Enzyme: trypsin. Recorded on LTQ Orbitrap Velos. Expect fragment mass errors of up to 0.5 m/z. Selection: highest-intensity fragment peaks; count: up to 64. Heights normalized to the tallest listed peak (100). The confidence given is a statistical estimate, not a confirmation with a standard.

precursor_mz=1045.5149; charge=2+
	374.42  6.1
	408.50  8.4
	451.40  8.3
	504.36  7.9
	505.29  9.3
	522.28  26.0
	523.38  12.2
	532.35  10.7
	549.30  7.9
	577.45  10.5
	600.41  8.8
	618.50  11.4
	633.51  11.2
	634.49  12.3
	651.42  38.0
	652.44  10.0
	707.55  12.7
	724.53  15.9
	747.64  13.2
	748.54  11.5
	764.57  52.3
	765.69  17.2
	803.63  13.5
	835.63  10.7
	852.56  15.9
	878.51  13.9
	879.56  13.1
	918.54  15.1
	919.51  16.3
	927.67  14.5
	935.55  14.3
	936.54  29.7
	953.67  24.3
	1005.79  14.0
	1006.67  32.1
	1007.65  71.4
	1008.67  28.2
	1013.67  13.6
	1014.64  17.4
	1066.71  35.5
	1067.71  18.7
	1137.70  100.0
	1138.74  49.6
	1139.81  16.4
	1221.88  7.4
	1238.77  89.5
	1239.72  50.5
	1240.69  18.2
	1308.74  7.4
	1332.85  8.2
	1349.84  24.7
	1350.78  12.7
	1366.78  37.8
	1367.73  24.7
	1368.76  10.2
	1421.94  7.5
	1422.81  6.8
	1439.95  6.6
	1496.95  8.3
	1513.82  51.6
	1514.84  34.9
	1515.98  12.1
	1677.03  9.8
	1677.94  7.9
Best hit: LDANYFQTLPYLENFNK [99%]
Molecular formula: C98H140N22O29
Explained intensity: 68%
Cleavages seen: 11 of 16
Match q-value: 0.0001
Fragment ions: 408.50 y3; 504.36 y4-H2O; 505.29 y4-NH3; 522.28 y4; 523.38 y4 M+1; 549.30 a5; 577.45 b5; 651.42 y5; 652.44 y5 M+1; 707.55 b6-NH3; 724.53 b6; 764.57 y6; 765.69 y6 M+1; 835.63 b7-NH3; 852.56 b7; 927.67 y7; 935.55 b8-H2O; 936.54 b8-NH3; 953.67 b8; 1066.71 b9; 1067.71 b9 M+1; 1137.70 y9; 1138.74 y9 M+1; 1221.88 y10-NH3; 1238.77 y10; 1239.72 y10 M+1; 1308.74 b11-H2O; 1349.84 y11-NH3; 1350.78 y11-NH3 M+1; 1366.78 y11; 1367.73 y11 M+1; 1421.94 b12-H2O; 1439.95 b12; 1513.82 y12; 1514.84 y12 M+1; 1677.03 y13; 1677.94 y13 M+1